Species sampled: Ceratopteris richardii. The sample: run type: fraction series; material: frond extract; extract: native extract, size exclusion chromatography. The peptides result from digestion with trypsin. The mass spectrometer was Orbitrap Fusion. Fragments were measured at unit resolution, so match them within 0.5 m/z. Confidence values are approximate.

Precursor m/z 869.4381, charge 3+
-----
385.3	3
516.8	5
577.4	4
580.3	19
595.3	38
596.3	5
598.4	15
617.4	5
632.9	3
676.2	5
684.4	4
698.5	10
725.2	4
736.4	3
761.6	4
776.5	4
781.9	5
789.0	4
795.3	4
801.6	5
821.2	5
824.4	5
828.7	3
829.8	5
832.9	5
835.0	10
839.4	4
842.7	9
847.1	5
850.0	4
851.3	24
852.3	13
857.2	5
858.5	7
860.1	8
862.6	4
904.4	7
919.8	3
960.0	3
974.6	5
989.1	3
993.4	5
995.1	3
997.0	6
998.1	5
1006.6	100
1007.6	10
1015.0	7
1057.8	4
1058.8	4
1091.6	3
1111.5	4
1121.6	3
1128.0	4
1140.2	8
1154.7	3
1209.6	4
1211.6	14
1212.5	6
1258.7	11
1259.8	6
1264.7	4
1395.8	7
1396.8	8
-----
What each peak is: 595.3 y5; 839.4 y7; 1211.6 y10; 1111.5 y19++; 385.3 b3; 904.4 b8; 1258.7 b11; 1395.8 b12; 698.5 b12++; 1006.6 b17++; 596.3 y5 isotope; 1212.5 y10 isotope; 1259.8 b11 isotope; 1396.8 b12 isotope
Peptide call: RVEPGHLDQLLHPQFEDPSTYK
Confidence: very likely
Other possibilities: none
Modified residues: none
Chemical formula: C117H176N32O36
Precursor error: -0.0 ppm
Explained intensity: 43%
Species: Ceratopteris richardii
Precursor neutral mass: 2605.292 Da
Stretches of unproven order: R1-E3, P4-D8, Q9-L11, P13-F15, E16-D17, P18-K22